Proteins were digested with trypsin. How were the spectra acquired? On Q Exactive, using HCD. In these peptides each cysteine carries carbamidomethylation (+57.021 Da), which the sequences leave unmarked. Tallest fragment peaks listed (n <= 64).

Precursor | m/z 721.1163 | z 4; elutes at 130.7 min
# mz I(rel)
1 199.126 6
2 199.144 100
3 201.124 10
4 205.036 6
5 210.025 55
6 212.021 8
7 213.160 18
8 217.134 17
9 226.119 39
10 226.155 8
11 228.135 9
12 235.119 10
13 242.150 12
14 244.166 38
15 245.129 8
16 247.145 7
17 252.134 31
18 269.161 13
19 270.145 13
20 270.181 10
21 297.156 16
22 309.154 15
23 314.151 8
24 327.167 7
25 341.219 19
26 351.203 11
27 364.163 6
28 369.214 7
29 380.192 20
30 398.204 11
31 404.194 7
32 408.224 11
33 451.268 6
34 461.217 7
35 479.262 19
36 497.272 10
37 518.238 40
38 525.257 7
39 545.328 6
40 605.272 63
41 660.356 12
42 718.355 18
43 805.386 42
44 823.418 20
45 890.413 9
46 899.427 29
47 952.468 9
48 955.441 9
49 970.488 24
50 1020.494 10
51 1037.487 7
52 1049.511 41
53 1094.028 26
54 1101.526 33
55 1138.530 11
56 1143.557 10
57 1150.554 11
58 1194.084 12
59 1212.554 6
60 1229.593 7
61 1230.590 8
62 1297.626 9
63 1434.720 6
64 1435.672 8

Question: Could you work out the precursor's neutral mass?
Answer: 2880.436 Da, i.e. (m/z − 1.00728) × 4.

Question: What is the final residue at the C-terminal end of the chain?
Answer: The residue is lysine (K).

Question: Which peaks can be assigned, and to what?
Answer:
199.144	b(2)+
201.124	int(TV)
217.134	int(PF-CO)
226.119	int(AGP)
226.155	y(2)-H2O+
228.135	int(VAG)
235.119	int(PH)
244.166	y(2)+
245.129	int(PF)
247.145	int(VF)
252.134	int(PAT-H2O)
270.145	int(PAT)
270.181	b(3)+
297.156	int(AGPA)
327.167	int(GPAT)
364.163	int(EPH)
369.214	int(PATV)
404.194	y(3)+
461.217	y(4)+
518.238	y(5)+
525.257	y(10)++
605.272	y(6)+
718.355	y(7)+
805.386	y(8)+
890.413	y(16)-H2O++
899.427	y(16)++
952.468	y(9)+
955.441	y(17)-NH3++
1020.494	y(18)++
1049.511	y(10)+
1094.028	y(19)++
1143.557	y(20)++
1150.554	y(11)+
1194.084	y(21)++
1229.593	y(22)++
1297.626	y(12)+

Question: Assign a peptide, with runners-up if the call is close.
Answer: {"VVAGPATVFLEPHEHFTPFSLSGGCPK": 0.99}
Apparently also in the isolation window: VLQMFYDDLAVK/2 at m/z 721.37, with b(2)+ 213.160, b(3)+ 341.219, y(5)+ 545.328, y(6)+ 660.356, y(7)+ 823.418, y(8)+ 970.488, y(9)+ 1101.526